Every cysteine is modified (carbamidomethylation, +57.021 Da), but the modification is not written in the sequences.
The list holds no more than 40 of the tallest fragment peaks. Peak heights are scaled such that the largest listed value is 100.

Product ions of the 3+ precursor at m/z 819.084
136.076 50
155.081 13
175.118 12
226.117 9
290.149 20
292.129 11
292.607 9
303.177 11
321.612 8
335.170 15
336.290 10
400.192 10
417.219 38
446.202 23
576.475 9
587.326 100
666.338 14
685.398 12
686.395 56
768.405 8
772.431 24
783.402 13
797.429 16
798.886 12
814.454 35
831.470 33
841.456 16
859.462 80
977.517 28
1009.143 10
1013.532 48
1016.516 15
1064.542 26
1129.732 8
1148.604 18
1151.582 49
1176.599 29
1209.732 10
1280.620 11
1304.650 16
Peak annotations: y1 175.12, y2 303.18, y3 417.22, y5 587.33, y6 686.40, y7 814.45, y8 977.52, y9 1064.54, y10 1151.58, y14^2+ 798.89, b7 685.40, b8 772.43, b9 859.46, b11 1013.53, b12 1176.60, b13 1304.65, y3-NH3 400.19, y7-NH3 797.43, b9-H2O 841.46, a9 831.47, a12 1148.60, PG internal 155.08, YQ internal 292.13, PGYQ internal 446.20, immonium Y 136.08
Likeliest peptide: RLLGSSASSPGYQSSYQVGINQR (99%)
Formula: C104H167N33O36
Calculated monoisotopic mass: 2454.2251 Da
Cleavages seen: 14 of 22
Stretches of unproven order: R1-A7, P10-G11, G19-I20

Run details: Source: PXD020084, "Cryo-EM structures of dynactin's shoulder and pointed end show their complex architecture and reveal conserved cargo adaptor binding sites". Species of origin: Homo sapiens. Structural study of the dynactin complex combining cryo-EM with crosslinking mass spectrometry to build models of the shoulder and pointed end. Purified dynactin was crosslinked with BS3, digested, and crosslinked peptides were enriched by strong cation exchange and size exclusion chromatography fractionation before LC-MS/MS; crosslinks support subunit assignment. Sample details: run type: fraction series; material: purified dynactin complex from brain; treatment: BS3 crosslinking; dose: 1.5 mM BS3; time: 2 hours crosslinking at 4 °C; extract: peptide size exclusion crosslink enrichment; fraction: SEC fraction 10. Cleaved with trypsin. The instrument was Orbitrap Fusion Lumos.